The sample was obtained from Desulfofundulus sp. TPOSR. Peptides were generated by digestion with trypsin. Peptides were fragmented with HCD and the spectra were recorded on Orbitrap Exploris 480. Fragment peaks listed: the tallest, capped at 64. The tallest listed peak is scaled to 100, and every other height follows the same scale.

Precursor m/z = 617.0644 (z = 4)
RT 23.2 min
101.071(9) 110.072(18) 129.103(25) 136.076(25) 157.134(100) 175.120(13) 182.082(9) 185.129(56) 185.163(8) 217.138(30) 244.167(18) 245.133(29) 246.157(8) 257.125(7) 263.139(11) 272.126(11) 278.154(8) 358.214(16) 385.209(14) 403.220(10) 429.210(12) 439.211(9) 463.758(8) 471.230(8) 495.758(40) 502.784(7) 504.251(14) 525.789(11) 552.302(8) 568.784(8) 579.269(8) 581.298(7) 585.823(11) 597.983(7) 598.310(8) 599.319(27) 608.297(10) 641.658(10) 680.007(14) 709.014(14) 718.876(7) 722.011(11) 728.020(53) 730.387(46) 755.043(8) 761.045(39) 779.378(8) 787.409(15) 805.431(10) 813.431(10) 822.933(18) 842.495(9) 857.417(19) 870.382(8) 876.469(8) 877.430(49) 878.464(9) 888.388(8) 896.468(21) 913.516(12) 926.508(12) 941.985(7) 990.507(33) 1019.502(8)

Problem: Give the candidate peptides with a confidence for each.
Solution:
1. AIVGSN(deam)MFAHESGIHADGALKNPK, probability 95%

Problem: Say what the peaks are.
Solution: 157.134 (a2) | 185.129 (b2) | 728.020 (y21(3+)) | 761.045 (y22(3+)) | 129.103 (y1-H2O) | 896.468 (y17(2+)) | 110.072 (immonium H) | 822.933 (y16(2+)) | 244.167 (y2) | 358.214 (y3) | 787.409 (y15(2+)) | 709.014 (y20(3+)) | 680.007 (y19(3+)) | 913.516 (y9) | 525.789 (y10(2+)) | 641.658 (y18(3+)) | 1019.502 (y19(2+)) | 718.876 (y14(2+)) | 597.983 (y17(3+))

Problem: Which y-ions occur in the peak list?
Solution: y2, y3, y9, y10, y14, y15, y16, y17, y18, y19, y20, y21 and y22.

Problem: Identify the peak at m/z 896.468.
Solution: At m/z 896.468 the ion is y17(2+), which denotes the last 17 residues (FAHESGIHADGALKNPK), charge 2+.

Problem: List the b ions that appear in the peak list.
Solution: b2.